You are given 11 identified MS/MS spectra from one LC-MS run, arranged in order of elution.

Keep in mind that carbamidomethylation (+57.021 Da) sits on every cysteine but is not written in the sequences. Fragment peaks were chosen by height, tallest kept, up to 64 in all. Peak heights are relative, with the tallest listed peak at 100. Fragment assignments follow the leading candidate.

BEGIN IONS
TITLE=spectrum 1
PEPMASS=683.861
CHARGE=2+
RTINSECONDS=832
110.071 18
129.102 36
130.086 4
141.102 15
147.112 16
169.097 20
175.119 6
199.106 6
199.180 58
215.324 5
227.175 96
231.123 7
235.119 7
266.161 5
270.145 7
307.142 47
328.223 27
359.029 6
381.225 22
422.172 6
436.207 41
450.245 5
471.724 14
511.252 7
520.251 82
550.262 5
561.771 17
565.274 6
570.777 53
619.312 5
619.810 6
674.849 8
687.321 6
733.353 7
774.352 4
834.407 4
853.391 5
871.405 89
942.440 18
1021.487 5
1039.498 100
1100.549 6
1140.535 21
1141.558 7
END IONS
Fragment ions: 147.11 y_1 +K; 307.14 y_2 +C; 422.17 y_3 +D; 550.26 y_4 +K; 687.32 y_5 +H; 774.35 y_6 +S; 871.41 y_7 +P; 436.21 y_7++; 942.44 y_8 +A; 471.72 y_8++; 1039.50 y_9 +P; 520.25 y_9++; 1140.54 y_10 +T; 570.78 y_10++; 227.18 b_2 +LL; 328.22 b_3 +T; 129.10 y_1-H2O; 130.09 y_1-NH3; 853.39 y_7-H2O; 1021.49 y_9-H2O; 511.25 y_9-H2O++; 561.77 y_10-H2O++; 199.18 a_2; 674.85 p-H2O++; 141.10 int(PA-CO); 169.10 int(PA); 199.11 int(TP); 266.16 int(HK); 270.15 int(TPA); 450.25 int(PSHK); 565.27 int(PSHKD); 110.07 immonium H
Proposed peptide: LLTPAPSHKDCK [0.99]

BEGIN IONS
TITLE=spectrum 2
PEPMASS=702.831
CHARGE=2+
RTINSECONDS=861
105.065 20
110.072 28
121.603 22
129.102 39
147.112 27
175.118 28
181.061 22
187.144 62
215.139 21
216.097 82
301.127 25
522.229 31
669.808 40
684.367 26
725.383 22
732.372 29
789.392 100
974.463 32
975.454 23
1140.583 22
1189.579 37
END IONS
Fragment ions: 147.11 y_1 +K; 522.23 y_4 +NNM(+15.99); 732.37 y_6 +PI; 789.39 y_7 +G; 974.46 y_9 +NA; 1189.58 y_12 +GSA; 216.10 b_2 +SQ; 129.10 y_1-H2O
Proposed peptide: SQGSANAGPINNM(+15.99)K [0.90]

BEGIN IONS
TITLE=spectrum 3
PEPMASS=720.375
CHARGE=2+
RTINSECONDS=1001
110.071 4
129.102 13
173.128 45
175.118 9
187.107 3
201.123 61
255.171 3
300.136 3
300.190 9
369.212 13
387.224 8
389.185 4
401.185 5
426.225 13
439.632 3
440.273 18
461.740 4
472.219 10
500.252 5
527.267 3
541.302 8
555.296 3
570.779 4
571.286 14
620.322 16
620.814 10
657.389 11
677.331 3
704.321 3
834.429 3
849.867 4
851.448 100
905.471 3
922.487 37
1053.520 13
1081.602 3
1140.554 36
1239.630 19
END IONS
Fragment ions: 175.12 y_1 +R; 440.27 y_3 +HK; 555.30 y_4 +D; 851.45 y_7 +PAQ; 426.23 y_7++; 922.49 y_8 +A; 461.74 y_8++; 1053.52 y_9 +M; 527.27 y_9++; 1140.55 y_10 +S; 570.78 y_10++; 1239.63 y_11 +V; 620.32 y_11++; 201.12 b_2 +TV; 300.19 b_3 +V; 387.22 b_4 +S; 834.43 y_7-NH3; 905.47 y_8-NH3; 369.21 b_4-H2O; 500.25 b_5-H2O; 571.29 b_6-H2O; 173.13 a_2; 187.11 int(VS); 300.14 int(MAP); 389.19 int(VSMA); 677.33 int(PAQDHK); 110.07 immonium H
Proposed peptide: TVVSMAPAQDHKR [0.99]

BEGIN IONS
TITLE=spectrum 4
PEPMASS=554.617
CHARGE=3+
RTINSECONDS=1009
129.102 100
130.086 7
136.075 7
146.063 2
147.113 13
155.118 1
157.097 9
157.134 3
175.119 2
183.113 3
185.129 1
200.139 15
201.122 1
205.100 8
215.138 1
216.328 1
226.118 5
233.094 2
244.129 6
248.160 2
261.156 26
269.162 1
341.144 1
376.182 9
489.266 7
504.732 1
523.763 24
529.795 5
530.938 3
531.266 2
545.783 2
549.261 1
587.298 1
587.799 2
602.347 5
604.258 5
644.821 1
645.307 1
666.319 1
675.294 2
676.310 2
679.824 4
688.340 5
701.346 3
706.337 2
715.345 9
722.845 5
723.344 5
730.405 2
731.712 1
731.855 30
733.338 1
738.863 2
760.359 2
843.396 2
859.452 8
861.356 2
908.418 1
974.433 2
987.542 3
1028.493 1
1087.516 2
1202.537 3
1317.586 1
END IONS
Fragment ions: 147.11 y_1 +K; 261.16 y_2 +N; 376.18 y_3 +D; 489.27 y_4 +I; 602.35 y_5 +L; 730.41 y_6 +Q; 859.45 y_7 +E; 987.54 y_8 +K; 529.80 y_9++ +A; 644.82 y_11++ +DD; 688.34 y_12++ +S; 731.86 y_13++ +S; 530.94 y_14+++ +K; 200.14 b_2 +AK; 604.26 b_6; 675.29 b_7 +A; 701.35 b_13++; 129.10 y_1-H2O; 130.09 y_1-NH3; 244.13 y_2-NH3; 679.82 y_12-NH3++; 722.85 y_13-H2O++; 723.34 y_13-NH3++; 183.11 b_2-NH3; 269.16 b_3-H2O
Proposed peptide: AKSSDDAKEQLIDNK [0.99]

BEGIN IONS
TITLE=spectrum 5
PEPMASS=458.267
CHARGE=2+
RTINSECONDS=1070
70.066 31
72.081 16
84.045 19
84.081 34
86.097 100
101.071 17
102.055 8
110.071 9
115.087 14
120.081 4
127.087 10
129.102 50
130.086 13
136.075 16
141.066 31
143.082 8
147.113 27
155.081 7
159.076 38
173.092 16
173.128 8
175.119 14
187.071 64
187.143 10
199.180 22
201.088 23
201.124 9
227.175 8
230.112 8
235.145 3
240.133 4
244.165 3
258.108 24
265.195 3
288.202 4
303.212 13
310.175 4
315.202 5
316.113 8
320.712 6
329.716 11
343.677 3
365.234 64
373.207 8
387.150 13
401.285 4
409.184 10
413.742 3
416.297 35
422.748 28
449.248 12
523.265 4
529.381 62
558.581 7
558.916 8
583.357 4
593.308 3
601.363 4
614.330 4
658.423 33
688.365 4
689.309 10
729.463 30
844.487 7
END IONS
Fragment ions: 147.11 y_1 +K; 303.21 y_2 +R; 416.30 y_3 +L; 529.38 y_4 +I; 265.20 y_4++; 658.42 y_5 +E; 329.72 y_5++; 729.46 y_6 +A; 365.23 y_6++; 844.49 y_7 +D; 422.75 y_7++; 187.07 b_2 +AD; 258.11 b_3 +A; 387.15 b_4 +E; 129.10 y_1-H2O; 130.09 y_1-NH3; 320.71 y_5-H2O++; 413.74 y_7-H2O++; 159.08 a_2; 230.11 a_3; 173.09 int(AE-CO); 199.18 int(IL-CO); 201.09 int(AE); 227.18 int(IL); 316.11 int(DAE); 84.05 immonium E-H2O; 84.08 immonium K-NH3; 86.10 immonium L/I; 102.06 immonium E
Proposed peptide: ADAEILRK [0.99]

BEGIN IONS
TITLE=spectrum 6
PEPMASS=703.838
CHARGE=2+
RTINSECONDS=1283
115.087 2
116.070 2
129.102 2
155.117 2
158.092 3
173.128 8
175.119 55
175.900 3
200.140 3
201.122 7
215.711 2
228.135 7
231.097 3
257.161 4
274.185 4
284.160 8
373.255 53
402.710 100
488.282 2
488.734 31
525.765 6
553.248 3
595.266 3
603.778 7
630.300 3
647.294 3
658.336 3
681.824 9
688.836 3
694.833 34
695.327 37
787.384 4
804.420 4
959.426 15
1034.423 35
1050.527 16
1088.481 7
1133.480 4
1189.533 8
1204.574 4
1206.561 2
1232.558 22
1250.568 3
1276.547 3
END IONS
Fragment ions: 175.12 y_1 +R; 274.19 y_2 +V; 373.26 y_3 +V; 488.28 y_4 +D; 804.42 y_6 +CR; 402.71 y_6++; 488.73 y_8++ +GD; 553.25 y_9++ +E; 1206.56 y_10 +T; 603.78 y_10++; 647.29 y_11++ +S; 201.12 b_2 +LS; 1034.42 b_9; 1133.48 b_10 +V; 1232.56 b_11 +V; 158.09 y_1-NH3; 257.16 y_2-NH3; 787.38 y_6-NH3; 959.43 y_8-NH3; 1088.48 y_9-NH3; 1189.53 y_10-NH3; 595.27 y_10-NH3++; 1276.55 y_11-NH3; 284.16 b_3-H2O; 173.13 a_2; 694.83 p-H2O++; 695.33 p-NH3++; 231.10 int(TE)
Proposed peptide: LSTEGDCRDVVR [0.99]

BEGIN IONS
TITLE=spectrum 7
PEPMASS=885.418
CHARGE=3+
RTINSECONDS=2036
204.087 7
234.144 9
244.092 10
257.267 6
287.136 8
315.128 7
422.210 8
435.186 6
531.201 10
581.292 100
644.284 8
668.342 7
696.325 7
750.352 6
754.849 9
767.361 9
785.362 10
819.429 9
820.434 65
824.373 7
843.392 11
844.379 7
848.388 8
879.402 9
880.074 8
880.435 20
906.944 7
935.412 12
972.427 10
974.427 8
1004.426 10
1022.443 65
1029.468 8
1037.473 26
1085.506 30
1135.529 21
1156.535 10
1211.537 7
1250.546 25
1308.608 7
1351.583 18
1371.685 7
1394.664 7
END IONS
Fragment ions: 234.14 y_2 +SK; 581.29 y_5 +PSY; 843.39 y_7 +FD; 972.43 y_8 +E; 1085.51 y_9 +L; 1156.54 y_10 +A; 422.21 b_4; 696.33 b_6 +HH; 767.36 b_7 +A; 880.44 b_8 +I; 785.36 b_14++; 1037.47 b_18++; 750.35 b_7-NH3; 879.40 p-H2O+++; 435.19 int(PSYS)
Proposed peptide: IGNHHHAIKDCNTALEFDPSYSK [0.90]

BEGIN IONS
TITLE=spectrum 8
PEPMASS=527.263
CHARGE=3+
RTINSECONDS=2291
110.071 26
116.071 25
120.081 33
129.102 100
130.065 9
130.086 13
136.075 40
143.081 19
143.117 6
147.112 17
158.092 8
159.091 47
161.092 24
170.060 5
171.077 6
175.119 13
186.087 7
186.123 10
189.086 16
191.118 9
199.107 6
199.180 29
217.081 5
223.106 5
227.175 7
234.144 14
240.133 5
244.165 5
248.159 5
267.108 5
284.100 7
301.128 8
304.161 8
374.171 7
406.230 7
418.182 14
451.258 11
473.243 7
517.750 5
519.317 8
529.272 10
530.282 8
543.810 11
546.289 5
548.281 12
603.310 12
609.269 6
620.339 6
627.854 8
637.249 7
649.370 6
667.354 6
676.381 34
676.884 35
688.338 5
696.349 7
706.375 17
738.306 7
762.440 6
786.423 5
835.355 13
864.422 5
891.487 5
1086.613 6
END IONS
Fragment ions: 234.14 y_2 +KS; 706.38 y_6; 891.49 y_8 +GK; 546.29 y_10++ +AE; 603.31 y_11++ +N; 696.35 y_12++ +W; 189.09 b_2 +ST; 171.08 b_2-H2O; 161.09 a_2; 374.17 int(PEF); 120.08 immonium F; 159.09 immonium W
Proposed peptide: STWNAEGKPEFVKS [0.90]

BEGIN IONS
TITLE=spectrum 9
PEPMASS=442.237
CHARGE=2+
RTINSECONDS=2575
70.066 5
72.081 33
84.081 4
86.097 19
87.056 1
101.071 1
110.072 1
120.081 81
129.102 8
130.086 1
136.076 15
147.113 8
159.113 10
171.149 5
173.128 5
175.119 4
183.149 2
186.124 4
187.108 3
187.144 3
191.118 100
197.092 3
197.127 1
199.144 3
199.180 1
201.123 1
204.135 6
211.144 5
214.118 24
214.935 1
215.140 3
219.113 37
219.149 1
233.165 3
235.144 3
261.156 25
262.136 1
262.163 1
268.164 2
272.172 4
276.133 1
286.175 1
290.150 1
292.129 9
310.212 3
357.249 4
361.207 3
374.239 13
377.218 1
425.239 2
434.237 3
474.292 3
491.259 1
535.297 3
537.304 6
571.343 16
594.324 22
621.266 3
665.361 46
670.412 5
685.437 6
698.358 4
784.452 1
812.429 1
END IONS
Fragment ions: 147.11 y_1 +K; 204.14 y_2 +G; 261.16 y_3 +G; 374.24 y_4 +L; 537.30 y_5 +Y; 594.32 y_6 +G; 665.36 y_7 +A; 812.43 y_8 +F; 219.11 b_2 +AF; 290.15 b_3 +A; 129.10 y_1-H2O; 130.09 y_1-NH3; 186.12 y_2-H2O; 187.11 y_2-NH3; 191.12 a_2; 276.13 int(FAG); 292.13 int(AGY); 84.08 immonium K-NH3; 86.10 immonium L/I; 120.08 immonium F; 136.08 immonium Y
Proposed peptide: AFAGYLGGK [0.99]
Likely interfering peptide: VNVPLVDK/2 at m/z 442.27, with 214.12 b_2; 361.21 y_3; 474.29 y_4; 571.34 y_5; 670.41 y_6; 784.45 y_7

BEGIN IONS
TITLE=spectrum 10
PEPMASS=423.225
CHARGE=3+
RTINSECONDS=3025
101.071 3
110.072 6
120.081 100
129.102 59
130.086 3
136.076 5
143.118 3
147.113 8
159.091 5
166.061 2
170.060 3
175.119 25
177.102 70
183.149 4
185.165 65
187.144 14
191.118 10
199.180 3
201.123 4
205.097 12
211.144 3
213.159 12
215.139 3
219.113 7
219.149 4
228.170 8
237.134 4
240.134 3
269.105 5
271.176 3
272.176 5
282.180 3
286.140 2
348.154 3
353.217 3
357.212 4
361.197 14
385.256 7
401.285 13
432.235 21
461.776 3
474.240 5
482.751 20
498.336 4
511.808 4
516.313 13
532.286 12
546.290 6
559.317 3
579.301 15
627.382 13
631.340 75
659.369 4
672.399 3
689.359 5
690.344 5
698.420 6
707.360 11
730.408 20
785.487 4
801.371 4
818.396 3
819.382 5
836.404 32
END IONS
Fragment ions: 175.12 y_1 +R; 361.20 y_2 +W; 432.24 y_3 +A; 579.30 y_4 +F; 707.36 y_5 +Q; 836.40 y_6 +E; 482.75 y_7++ +K; 532.29 y_8++ +V; 205.10 b_2 +GF; 689.36 b_6; 818.40 y_6-H2O; 819.38 y_6-NH3; 474.24 y_7-NH3++; 177.10 a_2; 191.12 int(FA-CO); 219.11 int(FA); 228.17 int(VK); 357.21 int(VKE); 101.07 immonium Q; 120.08 immonium F; 159.09 immonium W
Proposed peptide: GFVKEQFAWR [0.99]
Likely interfering peptide: LVDDLIR/2 at m/z 422.25, with 213.16 b_2; 401.29 y_3; 516.31 y_4; 631.34 y_5; 730.41 y_6

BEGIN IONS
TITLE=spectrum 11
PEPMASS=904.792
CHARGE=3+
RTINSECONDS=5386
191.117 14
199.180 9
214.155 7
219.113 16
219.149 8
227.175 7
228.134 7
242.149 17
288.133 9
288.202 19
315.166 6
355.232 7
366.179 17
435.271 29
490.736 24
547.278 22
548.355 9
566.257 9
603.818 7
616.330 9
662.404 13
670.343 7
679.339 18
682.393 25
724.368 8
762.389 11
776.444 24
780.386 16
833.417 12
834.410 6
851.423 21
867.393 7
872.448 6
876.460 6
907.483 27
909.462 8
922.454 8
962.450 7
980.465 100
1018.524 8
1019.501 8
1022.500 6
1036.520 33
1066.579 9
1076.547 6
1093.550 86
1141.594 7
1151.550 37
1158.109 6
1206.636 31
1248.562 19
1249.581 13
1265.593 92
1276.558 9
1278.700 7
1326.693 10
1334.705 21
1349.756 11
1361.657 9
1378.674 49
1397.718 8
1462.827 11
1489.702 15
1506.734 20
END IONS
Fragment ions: 288.20 y_2 +LR; 435.27 y_3 +F; 548.36 y_4 +L; 776.44 y_6 +NN; 907.48 y_7 +M; 1036.52 y_8 +E; 1151.55 y_9 +D; 1265.59 y_10 +N; 1378.67 y_11 +I; 1506.73 y_12 +Q; 219.11 b_4++; 566.26 b_5 +E; 679.34 b_6 +L; 780.39 b_7 +T; 851.42 b_8 +A; 980.47 b_9 +E; 490.74 b_9++; 1093.55 b_10 +L; 547.28 b_10++; 1206.64 b_11 +L; 603.82 b_11++; 1019.50 y_8-NH3; 1248.56 y_10-NH3; 1361.66 y_11-NH3; 1489.70 y_12-NH3; 833.42 b_8-H2O; 962.45 b_9-H2O; 199.18 int(LL-CO); 214.16 int(LQ-CO); 227.18 int(LL); 228.13 int(IN); 242.15 int(LQ); 355.23 int(LLQ)
Proposed peptide: LAHDELTAELLQINDEMNNLFLR [0.99]

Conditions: Sample organism: Nasonia vitripennis. The digestion used trypsin. Run on Q Exactive HF.